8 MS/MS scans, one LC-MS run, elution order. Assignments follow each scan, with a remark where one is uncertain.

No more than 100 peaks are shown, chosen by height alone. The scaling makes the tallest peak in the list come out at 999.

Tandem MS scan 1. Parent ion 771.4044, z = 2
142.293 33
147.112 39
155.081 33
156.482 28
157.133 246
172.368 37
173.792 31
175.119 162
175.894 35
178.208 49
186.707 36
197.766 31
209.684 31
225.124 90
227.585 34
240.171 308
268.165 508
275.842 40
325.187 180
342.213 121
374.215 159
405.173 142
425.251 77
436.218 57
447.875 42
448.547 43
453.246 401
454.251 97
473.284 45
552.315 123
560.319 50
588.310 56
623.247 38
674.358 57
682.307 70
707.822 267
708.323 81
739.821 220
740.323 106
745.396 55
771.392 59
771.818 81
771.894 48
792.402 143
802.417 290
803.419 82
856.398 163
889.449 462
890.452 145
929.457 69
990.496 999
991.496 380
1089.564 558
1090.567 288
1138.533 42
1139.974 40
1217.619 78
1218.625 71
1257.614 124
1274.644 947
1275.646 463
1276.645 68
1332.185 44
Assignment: [+26.0157]-IQGQVTSGANSVAQR - strong
PTMs: an acetaldehyde adduct on the N-terminus
Intensity explained: 73%
Fragment ions:
* 175.119 = y1
* 374.215 = y3
* 473.284 = y4
* 560.319 = y5
* 674.358 = y6
* 745.396 = y7
* 802.417 = y8
* 889.449 = y9
* 990.496 = y10
* 1089.564 = y11
* 1217.619 = y12
* 1274.644 = y13
* 268.165 = b2
* 325.187 = b3
* 453.246 = b4
* 552.315 = b5
* 1257.614 = y13-NH3
* 436.218 = b4-NH3
* 240.171 = a2
* 425.251 = a4
* 454.251 = b4+i
* 803.419 = y8+i
* 890.452 = y9+i
* 991.496 = y10+i
* 1090.567 = y11+i
* 1218.625 = y12+i
* 1275.646 = y13+i
* 1276.645 = y13+2i

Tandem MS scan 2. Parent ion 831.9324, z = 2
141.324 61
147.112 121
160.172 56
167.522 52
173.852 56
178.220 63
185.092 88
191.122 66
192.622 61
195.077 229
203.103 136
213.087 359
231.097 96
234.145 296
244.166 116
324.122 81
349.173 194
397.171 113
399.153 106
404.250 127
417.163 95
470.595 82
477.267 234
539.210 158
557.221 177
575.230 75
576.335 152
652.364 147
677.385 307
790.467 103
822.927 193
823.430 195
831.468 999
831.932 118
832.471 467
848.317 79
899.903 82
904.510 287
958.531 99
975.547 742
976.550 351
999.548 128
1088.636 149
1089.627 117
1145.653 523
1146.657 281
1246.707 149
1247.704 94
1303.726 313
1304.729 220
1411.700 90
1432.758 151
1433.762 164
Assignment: [+42.0106]-STEGTGIANLTVKDSK - strong
PTMs: acetylation on the N-terminus
Intensity explained: 67%
Fragment ions:
* 147.112 = y1
* 234.145 = y2
* 349.173 = y3
* 477.267 = y4
* 576.335 = y5
* 677.385 = y6
* 790.467 = y7
* 904.510 = y8
* 975.547 = y9
* 1088.636 = y10
* 1145.653 = y11
* 1246.707 = y12
* 1303.726 = y13
* 652.364 = y13^2
* 1432.758 = y14
* 231.097 = b2
* 417.163 = b4
* 575.230 = b6
* 958.531 = y9-NH3
* 213.087 = b2-H2O
* 399.153 = b4-H2O
* 557.221 = b6-H2O
* 1411.700 = b14-H2O
* 203.103 = a2
* 822.927 = p-H2O^2
* 831.932 = p^2
* 823.430 = p-H2O^2+i
* 976.550 = y9+i
* 1146.657 = y11+i
* 1247.704 = y12+i
* 1304.729 = y13+i
* 1433.762 = y14+i

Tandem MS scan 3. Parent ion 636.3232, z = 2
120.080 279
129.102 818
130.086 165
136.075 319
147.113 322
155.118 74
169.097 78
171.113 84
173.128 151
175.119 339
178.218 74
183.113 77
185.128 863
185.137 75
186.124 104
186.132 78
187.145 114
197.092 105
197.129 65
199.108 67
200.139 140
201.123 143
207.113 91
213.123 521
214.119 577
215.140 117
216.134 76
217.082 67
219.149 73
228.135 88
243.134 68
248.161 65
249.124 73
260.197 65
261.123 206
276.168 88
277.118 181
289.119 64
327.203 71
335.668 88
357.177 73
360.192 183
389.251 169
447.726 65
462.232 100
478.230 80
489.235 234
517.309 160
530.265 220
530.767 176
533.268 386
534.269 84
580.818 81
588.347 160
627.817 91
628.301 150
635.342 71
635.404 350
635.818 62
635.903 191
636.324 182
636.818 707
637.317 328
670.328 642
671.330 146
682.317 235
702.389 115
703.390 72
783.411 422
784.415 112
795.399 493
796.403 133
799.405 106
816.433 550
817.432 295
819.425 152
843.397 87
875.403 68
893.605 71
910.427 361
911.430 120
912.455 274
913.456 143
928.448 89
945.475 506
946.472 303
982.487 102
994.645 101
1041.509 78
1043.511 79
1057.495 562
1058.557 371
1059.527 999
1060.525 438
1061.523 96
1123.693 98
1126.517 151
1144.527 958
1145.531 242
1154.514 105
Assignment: [+26.0157]-SVFELHASAER - moderate
Fragment ions:
* 175.119 = y1
* 462.232 = y4
* 533.268 = y5
* 670.328 = y6
* 335.668 = y6^2
* 783.411 = y7
* 912.455 = y8
* 1059.527 = y9
* 530.265 = y9^2
* 213.123 = b2
* 360.192 = b3
* 489.235 = b4
* 447.726 = y8-H2O^2
* 1041.509 = y9-H2O
* 185.128 = a2
* 636.324 = p^2
* 120.080 = immonium F
* 186.132 = a2+i
* 530.767 = y9^2+i
* 534.269 = y5+i
* 671.330 = y6+i
* 784.415 = y7+i
* 913.456 = y8+i
* 1060.525 = y9+i
* 1061.523 = y9+2i

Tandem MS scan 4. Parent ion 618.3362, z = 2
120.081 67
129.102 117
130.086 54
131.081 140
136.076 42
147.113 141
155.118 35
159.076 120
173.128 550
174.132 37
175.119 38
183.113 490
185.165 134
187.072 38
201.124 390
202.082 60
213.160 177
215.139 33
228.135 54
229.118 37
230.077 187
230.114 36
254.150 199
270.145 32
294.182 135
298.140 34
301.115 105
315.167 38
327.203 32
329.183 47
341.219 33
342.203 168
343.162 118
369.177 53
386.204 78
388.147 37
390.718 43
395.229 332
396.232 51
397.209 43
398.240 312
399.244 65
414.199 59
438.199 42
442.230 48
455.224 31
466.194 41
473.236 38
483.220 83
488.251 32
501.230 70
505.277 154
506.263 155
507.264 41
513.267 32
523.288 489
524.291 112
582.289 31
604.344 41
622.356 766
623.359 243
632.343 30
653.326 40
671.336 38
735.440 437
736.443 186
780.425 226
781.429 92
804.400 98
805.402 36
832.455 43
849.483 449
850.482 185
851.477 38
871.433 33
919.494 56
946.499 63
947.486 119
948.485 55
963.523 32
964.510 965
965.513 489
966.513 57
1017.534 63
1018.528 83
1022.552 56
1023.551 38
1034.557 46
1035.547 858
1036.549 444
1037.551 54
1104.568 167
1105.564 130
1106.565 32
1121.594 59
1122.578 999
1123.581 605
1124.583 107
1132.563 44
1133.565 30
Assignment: ISAN[+0.9840]NIVQTFK - moderate / ISANN[+0.9840]IVQTFK - very weak
Same sequence; the site is what is uncertain.
Fragment ions, taking the likeliest candidate:
* 147.113 = y1
* 294.182 = y2
* 395.229 = y3
* 523.288 = y4
* 622.356 = y5
* 735.440 = y6
* 849.483 = y7
* 964.510 = y8
* 1035.547 = y9
* 1122.578 = y10
* 201.124 = b2
* 501.230 = b5
* 129.102 = y1-H2O
* 130.086 = y1-NH3
* 505.277 = y4-H2O
* 506.263 = y4-NH3
* 604.344 = y5-H2O
* 832.455 = y7-NH3
* 946.499 = y8-H2O
* 947.486 = y8-NH3
* 1017.534 = y9-H2O
* 1018.528 = y9-NH3
* 1104.568 = y10-H2O
* 183.113 = b2-H2O
* 254.150 = b3-H2O
* 369.177 = b4-H2O
* 483.220 = b5-H2O
* 173.128 = a2
* 473.236 = a5
* 131.081 = internal-SA-CO
* 159.076 = internal-SA
* 185.165 = internal-IV-CO
* 187.072 = internal-AN[+0.9840]
* 202.082 = internal-N[+0.9840]N-CO
* 213.160 = internal-IV
* 228.135 = internal-NI
* 230.077 = internal-N[+0.9840]N
* 230.114 = internal-QT
* 301.115 = internal-AN[+0.9840]N
* 327.203 = internal-NIV
* 329.183 = internal-VQT
* 341.219 = internal-IVQ
* 343.162 = internal-N[+0.9840]NI
* 388.147 = internal-SAN[+0.9840]N
* 414.199 = internal-AN[+0.9840]NI
* 442.230 = internal-N[+0.9840]NIV
* 120.081 = immonium F
* 174.132 = a2+i
* 396.232 = y3+i
* 507.264 = y4-NH3+i
* 524.291 = y4+i
* 623.359 = y5+i
* 736.443 = y6+i
* 850.482 = y7+i
* 851.477 = y7+2i
* 948.485 = y8-NH3+i
* 965.513 = y8+i
* 966.513 = y8+2i
* 1036.549 = y9+i
* 1037.551 = y9+2i
* 1105.564 = y10-H2O+i
* 1106.565 = y10-H2O+2i
* 1123.581 = y10+i
* 1124.583 = y10+2i

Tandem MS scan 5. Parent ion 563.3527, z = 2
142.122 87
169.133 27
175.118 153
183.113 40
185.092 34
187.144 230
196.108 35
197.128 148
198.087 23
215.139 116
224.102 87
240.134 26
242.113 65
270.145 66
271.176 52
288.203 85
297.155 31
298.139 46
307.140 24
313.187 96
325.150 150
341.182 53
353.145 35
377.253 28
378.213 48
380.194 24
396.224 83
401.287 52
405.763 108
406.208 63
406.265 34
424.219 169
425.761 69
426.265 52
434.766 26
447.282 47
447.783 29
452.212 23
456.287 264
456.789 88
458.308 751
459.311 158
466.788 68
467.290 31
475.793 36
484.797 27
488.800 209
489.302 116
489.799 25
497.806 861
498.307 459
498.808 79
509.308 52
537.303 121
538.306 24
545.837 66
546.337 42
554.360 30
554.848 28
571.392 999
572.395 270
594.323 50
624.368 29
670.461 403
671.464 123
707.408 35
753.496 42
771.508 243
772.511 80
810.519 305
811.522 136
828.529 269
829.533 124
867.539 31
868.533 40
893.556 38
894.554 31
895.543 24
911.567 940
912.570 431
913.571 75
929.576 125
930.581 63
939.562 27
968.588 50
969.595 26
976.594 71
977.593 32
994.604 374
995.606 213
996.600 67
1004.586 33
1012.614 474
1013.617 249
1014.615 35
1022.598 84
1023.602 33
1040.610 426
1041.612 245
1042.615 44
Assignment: ITT[-18.0106]GTVLGIIR - strong
PTMs: dehydration on T3
Intensity explained: 74%
Fragment ions:
* 175.118 = y1
* 288.203 = y2
* 401.287 = y3
* 458.308 = y4
* 571.392 = y5
* 670.461 = y6
* 771.508 = y7
* 828.529 = y8
* 911.567 = y9
* 456.287 = y9^2
* 1012.614 = y10
* 215.139 = b2
* 271.176 = y2-NH3
* 554.360 = y5-NH3
* 753.496 = y7-H2O
* 377.253 = y7-H2O^2
* 810.519 = y8-H2O
* 405.763 = y8-H2O^2
* 893.556 = y9-H2O
* 447.282 = y9-H2O^2
* 994.604 = y10-H2O
* 497.806 = y10-H2O^2
* 197.128 = b2-H2O
* 537.303 = b6-H2O
* 707.408 = b8-H2O
* 187.144 = a2
* 185.092 = internal-TT[-18.0106]
* 224.102 = internal-TT[-18.0106]G-H2O
* 242.113 = internal-TT[-18.0106]G
* 341.182 = internal-T[-18.0106]GTV
* 406.265 = y8-H2O^2+i
* 447.783 = y9-H2O^2+i
* 456.789 = y9^2+i
* 459.311 = y4+i
* 498.307 = y10-H2O^2+i
* 498.808 = y10-H2O^2+2i
* 538.306 = b6-H2O+i
* 572.395 = y5+i
* 671.464 = y6+i
* 772.511 = y7+i
* 811.522 = y8-H2O+i
* 829.533 = y8+i
* 894.554 = y9-H2O+i
* 912.570 = y9+i
* 913.571 = y9+2i
* 995.606 = y10-H2O+i
* 1013.617 = y10+i
* 1014.615 = y10+2i

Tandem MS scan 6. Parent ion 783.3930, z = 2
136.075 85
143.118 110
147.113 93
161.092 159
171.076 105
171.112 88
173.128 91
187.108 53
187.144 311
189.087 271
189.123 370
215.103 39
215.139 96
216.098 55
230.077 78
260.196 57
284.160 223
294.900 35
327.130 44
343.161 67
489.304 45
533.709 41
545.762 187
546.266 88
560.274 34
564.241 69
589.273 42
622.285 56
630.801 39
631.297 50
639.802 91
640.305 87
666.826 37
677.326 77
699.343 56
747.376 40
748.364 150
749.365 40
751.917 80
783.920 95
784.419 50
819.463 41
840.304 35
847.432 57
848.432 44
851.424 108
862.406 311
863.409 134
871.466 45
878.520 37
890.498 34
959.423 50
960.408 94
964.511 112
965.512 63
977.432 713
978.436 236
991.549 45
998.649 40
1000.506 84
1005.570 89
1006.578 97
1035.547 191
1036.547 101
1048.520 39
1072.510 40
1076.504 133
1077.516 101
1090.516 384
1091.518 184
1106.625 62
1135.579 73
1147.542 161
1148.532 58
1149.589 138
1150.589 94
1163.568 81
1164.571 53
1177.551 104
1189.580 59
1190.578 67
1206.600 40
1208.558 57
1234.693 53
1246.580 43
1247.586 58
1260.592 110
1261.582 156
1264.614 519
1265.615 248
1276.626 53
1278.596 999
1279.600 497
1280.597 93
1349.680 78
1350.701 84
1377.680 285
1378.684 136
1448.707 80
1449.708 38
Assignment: TSLN[+0.9840]NALREYDVAV - very strong
PTMs: deamidation on N4
Intensity explained: 48%
Fragment ions:
* 189.123 = y2
* 851.424 = y7
* 964.511 = y8
* 1035.547 = y9
* 1149.589 = y10
* 1264.614 = y11
* 189.087 = b2
* 871.466 = b8
* 1000.506 = b9
* 1163.568 = b10
* 1278.596 = b11
* 639.802 = b11^2
* 1448.707 = b13
* 171.112 = y2-H2O
* 1247.586 = y11-NH3
* 171.076 = b2-H2O
* 284.160 = b3-H2O
* 1260.592 = b11-H2O
* 1261.582 = b11-NH3
* 630.801 = b11-H2O^2
* 161.092 = a2
* 1135.579 = a10
* 187.108 = internal-DV-CO
* 215.103 = internal-DV
* 230.077 = internal-N[+0.9840]N
* 343.161 = internal-LN[+0.9840]N
* 564.241 = internal-REYD
* 136.075 = immonium Y
* 631.297 = b11-H2O^2+i
* 640.305 = b11^2+i
* 965.512 = y8+i
* 1036.547 = y9+i
* 1150.589 = y10+i
* 1164.571 = b10+i
* 1265.615 = y11+i
* 1279.600 = b11+i
* 1280.597 = b11+2i
* 1449.708 = b13+i

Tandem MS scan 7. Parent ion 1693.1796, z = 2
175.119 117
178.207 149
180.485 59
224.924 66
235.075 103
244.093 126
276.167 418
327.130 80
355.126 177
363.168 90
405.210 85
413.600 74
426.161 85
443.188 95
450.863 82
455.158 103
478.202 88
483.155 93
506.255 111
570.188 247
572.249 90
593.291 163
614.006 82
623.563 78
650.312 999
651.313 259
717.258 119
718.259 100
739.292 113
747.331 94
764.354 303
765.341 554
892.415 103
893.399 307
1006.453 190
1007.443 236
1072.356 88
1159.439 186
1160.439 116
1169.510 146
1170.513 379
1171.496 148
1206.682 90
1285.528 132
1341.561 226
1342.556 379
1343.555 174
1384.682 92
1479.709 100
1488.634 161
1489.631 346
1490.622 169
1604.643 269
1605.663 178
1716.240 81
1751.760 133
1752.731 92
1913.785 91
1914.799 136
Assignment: AQNGAFSM[+15.9949]GYDPTDYFDFGDYNQN[+0.9840]GSTETR - weak / AQN[+0.9840]GAFSM[+15.9949]GYDPTDYFDFGDYNQNGSTETR - very weak / AQNGAFSM[+15.9949]GYDPTDYFDFGDYN[+0.9840]QNGSTETR - very weak
Same sequence; the site is what is uncertain.
Fragment ions, taking the likeliest candidate:
* 175.119 = y1
* 276.167 = y2
* 405.210 = y3
* 506.255 = y4
* 593.291 = y5
* 650.312 = y6
* 765.341 = y7
* 893.399 = y8
* 1007.443 = y9
* 1170.513 = y10
* 1285.528 = y11
* 1342.556 = y12
* 1489.631 = y13
* 1604.643 = y14
* 1914.799 = y16
* 747.331 = y7-H2O
* 572.249 = b6-NH3
* 235.075 = internal-SM[+15.9949]
* 244.093 = internal-QN[+0.9840]
* 363.168 = internal-GAFS
* 483.155 = internal-M[+15.9949]GYD
* 739.292 = internal-PTDYFD
* 651.313 = y6+i
* 1343.555 = y12+i
* 1490.622 = y13+i

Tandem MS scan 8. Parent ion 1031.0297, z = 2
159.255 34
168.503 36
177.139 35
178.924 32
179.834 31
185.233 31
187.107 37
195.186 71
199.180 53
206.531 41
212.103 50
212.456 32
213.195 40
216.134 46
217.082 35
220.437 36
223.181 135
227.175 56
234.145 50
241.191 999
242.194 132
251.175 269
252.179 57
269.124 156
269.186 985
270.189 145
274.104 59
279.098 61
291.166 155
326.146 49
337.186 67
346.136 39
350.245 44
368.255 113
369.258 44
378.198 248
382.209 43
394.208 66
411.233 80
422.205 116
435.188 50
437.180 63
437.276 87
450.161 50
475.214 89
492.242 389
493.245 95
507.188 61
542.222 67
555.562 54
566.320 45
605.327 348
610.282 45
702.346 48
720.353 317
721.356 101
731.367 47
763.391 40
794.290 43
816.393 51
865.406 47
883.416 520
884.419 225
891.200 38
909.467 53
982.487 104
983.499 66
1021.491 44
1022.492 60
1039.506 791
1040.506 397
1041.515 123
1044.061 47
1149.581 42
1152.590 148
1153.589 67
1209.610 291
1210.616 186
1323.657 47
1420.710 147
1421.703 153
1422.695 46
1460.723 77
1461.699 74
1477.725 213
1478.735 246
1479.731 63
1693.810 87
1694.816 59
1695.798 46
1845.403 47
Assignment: [+42.0106]-LLVSEGPNGLGVYDINSGSK - strong
PTMs: acetylation on the N-terminus
Intensity explained: 83%
Fragment ions:
* 234.145 = y2
* 291.166 = y3
* 378.198 = y4
* 492.242 = y5
* 605.327 = y6
* 720.353 = y7
* 883.416 = y8
* 982.487 = y9
* 1039.506 = y10
* 1152.590 = y11
* 1209.610 = y12
* 1323.657 = y13
* 1420.710 = y14
* 1477.725 = y15
* 1693.810 = y17
* 269.186 = b2
* 368.255 = b3
* 909.467 = b9
* 216.134 = y2-H2O
* 475.214 = y5-NH3
* 702.346 = y7-H2O
* 865.406 = y8-H2O
* 1021.491 = y10-H2O
* 251.175 = b2-H2O
* 350.245 = b3-H2O
* 437.276 = b4-H2O
* 566.320 = b5-H2O
* 241.191 = a2
* 187.107 = internal-VS
* 212.103 = internal-PN
* 217.082 = internal-SE
* 269.124 = internal-GPN
* 274.104 = internal-SEG
* 279.098 = internal-YD
* 326.146 = internal-GPNG
* 346.136 = internal-NSGS
* 382.209 = internal-PNGL
* 435.188 = internal-GVYD
* 242.194 = a2+i
* 252.179 = b2-H2O+i
* 270.189 = b2+i
* 369.258 = b3+i
* 493.245 = y5+i
* 721.356 = y7+i
* 884.419 = y8+i
* 983.499 = y9+i
* 1040.506 = y10+i
* 1041.515 = y10+2i
* 1153.589 = y11+i
* 1210.616 = y12+i
* 1421.703 = y14+i
* 1422.695 = y14+2i
* 1478.735 = y15+i
* 1479.731 = y15+2i
* 1694.816 = y17+i

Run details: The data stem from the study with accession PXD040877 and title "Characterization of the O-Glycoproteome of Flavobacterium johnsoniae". The sample material stems from Flavobacterium johnsoniae UW101. Experimental condition: strain: UW101; extract: SDS-PAGE gel bands, trypsin digest. Enzyme: trypsin. MS used: Orbitrap Fusion Lumos.